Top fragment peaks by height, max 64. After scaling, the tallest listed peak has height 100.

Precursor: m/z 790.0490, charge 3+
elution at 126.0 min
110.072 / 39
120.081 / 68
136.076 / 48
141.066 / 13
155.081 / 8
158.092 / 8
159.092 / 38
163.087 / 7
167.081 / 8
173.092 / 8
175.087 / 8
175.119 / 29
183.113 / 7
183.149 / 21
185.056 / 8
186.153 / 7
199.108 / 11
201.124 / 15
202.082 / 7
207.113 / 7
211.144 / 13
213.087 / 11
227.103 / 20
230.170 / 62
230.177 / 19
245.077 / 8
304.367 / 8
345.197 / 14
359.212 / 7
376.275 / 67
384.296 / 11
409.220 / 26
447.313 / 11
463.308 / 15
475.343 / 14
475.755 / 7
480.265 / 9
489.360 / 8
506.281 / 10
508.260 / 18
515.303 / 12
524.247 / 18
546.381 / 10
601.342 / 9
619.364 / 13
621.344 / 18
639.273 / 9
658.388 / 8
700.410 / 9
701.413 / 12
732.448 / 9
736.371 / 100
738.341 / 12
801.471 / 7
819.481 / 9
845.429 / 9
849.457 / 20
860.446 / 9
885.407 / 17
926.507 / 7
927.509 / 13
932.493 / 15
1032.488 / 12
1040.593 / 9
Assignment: [TMT6plex]-DYLDLTASNNFFVDDYAR
Confidence: 0.99
Calculated mass: 2367.1222 Da; Mass error: +1.3 ppm; Intensity explained: 48%; Taxon: Homo sapiens; Neutral mass: 2367.125 Da; Order taken from the database: T6-N10, Y16-A17
Interpreted peaks: imm F (120.081) | imm Y (136.076) | internal TA-H2O (155.081) | y(1)-NH3 (158.092) | internal TA (173.092) | y(1) (175.119) | internal SN (202.082) | whole tag (230.170) | b(1) (345.197) | y(3) (409.220) | a(2) (480.265) | b(2) (508.260) | y(4) (524.247) | b(3) (621.344) | y(5) (639.273) | b(4) (736.371) | y(6) (738.341) | b(5) (849.457) | y(7) (885.407) | b(6)-H2O (932.493) | y(8) (1032.488)
Probably mixed in: [TMT6plex]-EFLLSLDDSVDETEAVK[TMT6plex], 3+, precursor 790.09. Ions: y(1) (376.275) | y(2) (475.343) | b(2) (506.281) | y(3) (546.381) | b(3) (619.364) | b(4) (732.448) | b(5) (819.481)

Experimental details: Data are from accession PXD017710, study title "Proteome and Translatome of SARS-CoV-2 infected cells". Species of origin: Homo sapiens. The sample: run type: fraction series; material: cells; fraction: 3. Digestion enzyme: trypsin. Acquisition details: instrument Q Exactive HF, fragmentation HCD.